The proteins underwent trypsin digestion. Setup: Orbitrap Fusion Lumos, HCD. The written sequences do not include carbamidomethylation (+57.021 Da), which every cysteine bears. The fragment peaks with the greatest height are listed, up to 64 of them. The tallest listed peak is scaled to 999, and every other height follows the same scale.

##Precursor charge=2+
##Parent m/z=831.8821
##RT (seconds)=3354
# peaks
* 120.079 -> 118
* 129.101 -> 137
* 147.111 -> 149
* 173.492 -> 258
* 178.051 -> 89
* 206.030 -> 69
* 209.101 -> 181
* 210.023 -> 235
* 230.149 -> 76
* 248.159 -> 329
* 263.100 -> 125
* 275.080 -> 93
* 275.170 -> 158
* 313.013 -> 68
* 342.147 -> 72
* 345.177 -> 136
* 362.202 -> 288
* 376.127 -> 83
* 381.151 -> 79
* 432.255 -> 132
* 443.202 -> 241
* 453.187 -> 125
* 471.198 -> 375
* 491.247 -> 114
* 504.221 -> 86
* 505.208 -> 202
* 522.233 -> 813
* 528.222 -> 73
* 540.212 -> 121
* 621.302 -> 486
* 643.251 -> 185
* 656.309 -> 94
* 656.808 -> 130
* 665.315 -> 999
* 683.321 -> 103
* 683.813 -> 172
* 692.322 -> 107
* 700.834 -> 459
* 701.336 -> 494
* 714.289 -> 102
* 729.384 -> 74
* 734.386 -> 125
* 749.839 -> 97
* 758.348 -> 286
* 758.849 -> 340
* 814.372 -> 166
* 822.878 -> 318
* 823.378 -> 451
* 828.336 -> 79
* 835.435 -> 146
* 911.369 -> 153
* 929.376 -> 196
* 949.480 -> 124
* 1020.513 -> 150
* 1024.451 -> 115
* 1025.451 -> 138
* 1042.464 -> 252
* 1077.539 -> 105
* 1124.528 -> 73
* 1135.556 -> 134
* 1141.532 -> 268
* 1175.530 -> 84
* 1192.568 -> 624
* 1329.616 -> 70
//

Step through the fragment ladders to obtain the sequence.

The precursor, m/z 831.8821 with charge state 2+, has neutral mass 1661.750 Da.

y ions: C-terminus first, starting mass water plus a proton (19.018):
y1 147.111: +128.093 = K
y2 248.159: +101.048 = T
y3 362.202: +114.043 = N
y4 522.233: +160.031 = C(+57.02)
y5 621.302: +99.069 = V
y6 734.386: +113.084 = L/I
y7 835.435: +101.049 = T
y8 949.480: +114.045 = N
y9 1020.513: +71.033 = A
y10 1135.556: +115.043 = D
y11 1192.568: +57.012 = G
y12 1329.616: +137.048 = H
End of the y ladder to MH+: 333.14 = possibly F + W (order not shown)

The b-ion series, read from the N-terminus, with a start of 1.007 (one proton):
b2 263.100: +262.093 = possibly D + F, or M + M (order not shown)
b4 471.198: +208.098 = possibly A + H (order not shown)
b5 528.222: +57.024 = G
b6 643.251: +115.029 = D
b7 714.289: +71.038 = A
b8 828.336: +114.047 = N
b9 929.376: +101.040 = T
b10 1042.464: +113.088 = L/I
b11 1141.532: +99.068 = V

Joining the ladders at b 263.100 and y 1329.616: 71.05 = A

What the steps support is <262.093>AHGDANTLVCNTK; they leave the rest open. Mass does not tell L from I, so L stands for either.

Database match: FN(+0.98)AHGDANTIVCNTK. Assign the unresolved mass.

262.093: FN(+0.98), 262.095 by calculation
Its calculated mass is 1661.747 Da, and the precursor gives 1661.750.

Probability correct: 0.99
Peak annotations: 147.111 y1 | 248.159 y2 | 362.202 y3 | 522.233 y4 | 621.302 y5 | 734.386 y6 | 835.435 y7 | 949.480 y8 | 1020.513 y9 | 1135.556 y10 | 1192.568 y11 | 1329.616 y12 | 665.315 y12^2+ | 700.834 y13^2+ | 758.348 y14^2+ | 263.100 b2 | 471.198 b4 | 528.222 b5 | 643.251 b6 | 714.289 b7 | 828.336 b8 | 929.376 b9 | 1042.464 b10 | 1141.532 b11 | 129.101 y1-18 | 230.149 y2-18 | 345.177 y3-17 | 504.221 y4-18 | 505.208 y4-17 | 1175.530 y11-17 | 656.309 y12-18^2+ | 656.808 y12-17^2+ | 692.322 y13-17^2+ | 749.839 y14-17^2+ | 453.187 b4-18 | 911.369 b9-18 | 1024.451 b10-18 | 1025.451 b10-17 | 443.202 a4 | 822.878 prec-18^2+ | 823.378 prec-17^2+ | 209.101 internal AH | 275.080 internal CN | 376.127 internal CNT | 381.151 internal N(+0.98)AHG | 120.079 immonium F | 701.336 y13^2+ iso1 | 758.849 y14^2+ iso1